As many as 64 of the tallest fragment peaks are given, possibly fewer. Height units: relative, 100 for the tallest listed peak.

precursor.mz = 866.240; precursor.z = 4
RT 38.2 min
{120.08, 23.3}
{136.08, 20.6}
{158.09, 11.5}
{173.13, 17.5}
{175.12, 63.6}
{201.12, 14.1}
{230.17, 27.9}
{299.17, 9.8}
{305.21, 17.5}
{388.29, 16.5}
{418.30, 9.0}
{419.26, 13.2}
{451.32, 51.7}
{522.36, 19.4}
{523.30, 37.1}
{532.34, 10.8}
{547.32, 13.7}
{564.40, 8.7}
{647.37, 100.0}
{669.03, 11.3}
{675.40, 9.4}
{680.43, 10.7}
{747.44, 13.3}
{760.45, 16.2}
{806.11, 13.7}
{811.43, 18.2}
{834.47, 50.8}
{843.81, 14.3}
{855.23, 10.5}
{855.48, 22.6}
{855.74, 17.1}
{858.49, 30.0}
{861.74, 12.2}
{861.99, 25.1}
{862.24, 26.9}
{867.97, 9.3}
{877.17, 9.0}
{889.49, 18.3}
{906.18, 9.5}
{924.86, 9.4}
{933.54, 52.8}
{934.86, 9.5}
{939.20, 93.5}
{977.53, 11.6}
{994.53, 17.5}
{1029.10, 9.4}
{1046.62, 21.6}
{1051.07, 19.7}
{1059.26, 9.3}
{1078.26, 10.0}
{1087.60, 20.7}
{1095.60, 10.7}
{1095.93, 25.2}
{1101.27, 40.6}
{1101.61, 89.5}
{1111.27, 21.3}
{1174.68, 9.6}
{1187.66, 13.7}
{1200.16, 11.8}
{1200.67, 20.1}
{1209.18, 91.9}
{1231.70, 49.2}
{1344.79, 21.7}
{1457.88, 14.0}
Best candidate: [+304.2071]-NLDIERPTYTNLNRLIGQIVSSITASLR (confidence 0.99)
Mods: a TMTpro tag on the N-terminus | Formula: C145[13C]7H258N42[15N]2O47 | Share of listed intensity explained: 73% | Bonds covered: 19 of 27 | Order taken from the database: P7-N11, N13-R14, T24-L27
Peaks accounted for: 136.08 immonium Y, 158.09 y(1)-17, 173.13 int. SI-28, 175.12 y(1), 201.12 int. SI, 299.17 int. IGQ, 305.21 tag ion, 419.26 b(1), 523.30 b(6)^2, 532.34 b(2), 547.32 y(5), 647.37 b(3), 669.03 b(14)^3, 747.44 y(7), 760.45 b(4), 806.11 b(18)^3, 811.43 b(11)^2, 834.47 y(8), 843.81 b(19)^3, 858.49 y(23)^3, 861.74 prec-18^4, 861.99 prec-17^4, 862.24 prec-17^4 iso1, 867.97 b(12)^2, 889.49 b(5), 933.54 y(9), 934.86 b(22)^3, 939.20 y(25)^3, 977.53 y(26)^3, 994.53 b(14)-17^2, 1046.62 y(10), 1051.07 b(15)-17^2, 1101.61 y(20)-17^2, 1174.68 y(11), 1200.16 b(18)-17^2, 1200.67 y(22)-17^2, 1209.18 y(22)^2, 1231.70 y(12), 1344.79 y(13), 1457.88 y(14)

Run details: In terms of species, the sample is from Mus musculus. The sample: strain: C57BL/6J; material: embryonic heart ventricle; time: embryonic day 15.5; multiplexed genotypes: wild type and homozygous Actn2 p.Met228Thr (6 each). Cleavage enzyme: trypsin. Tandem mass spectra were obtained on Q Exactive HF.